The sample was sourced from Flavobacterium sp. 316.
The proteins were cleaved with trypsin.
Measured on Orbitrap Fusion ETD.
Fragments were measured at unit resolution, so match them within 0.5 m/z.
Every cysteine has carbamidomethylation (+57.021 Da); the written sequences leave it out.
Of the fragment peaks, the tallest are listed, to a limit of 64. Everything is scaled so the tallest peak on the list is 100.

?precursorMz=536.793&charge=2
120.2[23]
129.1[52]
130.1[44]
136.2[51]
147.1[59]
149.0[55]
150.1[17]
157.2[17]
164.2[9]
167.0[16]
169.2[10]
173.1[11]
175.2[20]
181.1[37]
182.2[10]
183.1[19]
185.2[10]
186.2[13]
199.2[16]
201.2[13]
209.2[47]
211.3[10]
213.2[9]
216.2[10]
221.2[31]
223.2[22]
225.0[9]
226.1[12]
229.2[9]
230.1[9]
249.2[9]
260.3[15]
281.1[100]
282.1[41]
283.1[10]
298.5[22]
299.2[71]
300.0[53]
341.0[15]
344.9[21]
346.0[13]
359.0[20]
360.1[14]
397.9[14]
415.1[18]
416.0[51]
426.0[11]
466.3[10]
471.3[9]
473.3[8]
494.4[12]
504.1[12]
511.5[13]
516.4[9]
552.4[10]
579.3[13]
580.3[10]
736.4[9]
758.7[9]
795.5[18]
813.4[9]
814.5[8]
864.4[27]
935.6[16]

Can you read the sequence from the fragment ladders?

Given a precursor m/z of 536.793 and a charge of 2+, the neutral mass equals 1071.571 Da.

y fragments, read from the C-terminus, starting with one water and one proton (19.018):
y1 147.1: +128.1 = K/Q
y2 260.3: +113.2 = L/I
y4 494.4: +234.1 = possibly A + Y, or F + S, or H + P, or M(+15.99) + S
y6 736.4: +242.0 = possibly E + L/I, or K/Q + N
y(n) 864.4: +128.0 = possibly K/Q, or A + G
y(n) 935.6: +71.2 = A
From the final y ion to the full peptide (MH+): 137.0 = H

b ladder, starting at 1.007 for a proton, read from the N-terminus:
b2 209.2: +208.2 = possibly A + H
b(n) 466.3: +257.1 = possibly A + W, or C(+57.02) + P, or E + K/Q, or R + T
b(n) 579.3: +113.0 = L/I
b(n) 813.4: +234.1 = possibly A + Y, or F + S, or H + P, or M(+15.99) + S
From the last b ion up to MH+ less water: 241.2 = possibly K/Q + L/I

Between the cleavages of b 466.3 and y 736.4, by the precursor mass: 129.1 = E

From these steps alone: HA<gap 128.0>EL<gap 234.1>L(K/Q). L = Leu or Ile.

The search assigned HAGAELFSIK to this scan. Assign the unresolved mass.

128.0: GA, 128.059 by calculation
234.1: FS, 234.100 by calculation
Its calculated mass is 1071.571 Da, and the precursor gives 1071.571.

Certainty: 99%
Matched peaks: 147.1 -> y1, 260.3 -> y2, 494.4 -> y4, 736.4 -> y6, 864.4 -> y8, 935.6 -> y9, 209.2 -> b2, 466.3 -> b5, 579.3 -> b6, 813.4 -> b8, 129.1 -> y1-H2O, 181.1 -> a2, 120.2 -> imm(F)